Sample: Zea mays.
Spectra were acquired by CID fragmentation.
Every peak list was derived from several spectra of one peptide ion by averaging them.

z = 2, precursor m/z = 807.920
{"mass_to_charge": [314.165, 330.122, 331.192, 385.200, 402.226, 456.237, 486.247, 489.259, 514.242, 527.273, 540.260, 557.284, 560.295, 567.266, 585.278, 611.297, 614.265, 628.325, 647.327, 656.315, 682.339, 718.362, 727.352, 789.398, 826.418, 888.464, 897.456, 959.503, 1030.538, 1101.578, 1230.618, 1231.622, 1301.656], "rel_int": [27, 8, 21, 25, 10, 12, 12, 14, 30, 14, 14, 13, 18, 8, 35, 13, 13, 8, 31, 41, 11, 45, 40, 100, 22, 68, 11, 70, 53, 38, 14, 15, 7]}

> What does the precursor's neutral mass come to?
A neutral mass of 1613.825 Da follows from (m/z − 1.00728) × 2.

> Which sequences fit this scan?
#1 LAEAEAAAVAASASAPSK (99%)

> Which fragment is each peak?
331.19 [y3], 402.23 [y4], 489.26 [y5], 560.30 [y6], 647.33 [y7], 718.36 [y8], 789.40 [y9], 888.46 [y10], 959.50 [y11], 1030.54 [y12], 1101.58 [y13], 1230.62 [y14], 1301.66 [y15], 314.17 [b3], 385.20 [b4], 514.24 [b5], 585.28 [b6], 656.32 [b7], 727.35 [b8], 826.42 [b9], 897.46 [b10], 567.27 [b6-H2O], 486.25 [a5], 557.28 [a6], 628.33 [a7], 330.12 [int EAE], 1231.62 [y14 13C]

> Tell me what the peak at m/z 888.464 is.
The ion observed at m/z 888.464 is y10. It represents the last 10 residues (VAASASAPSK), charge 1+.

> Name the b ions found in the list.
b3, b4, b5, b6, b7, b8, b9 and b10.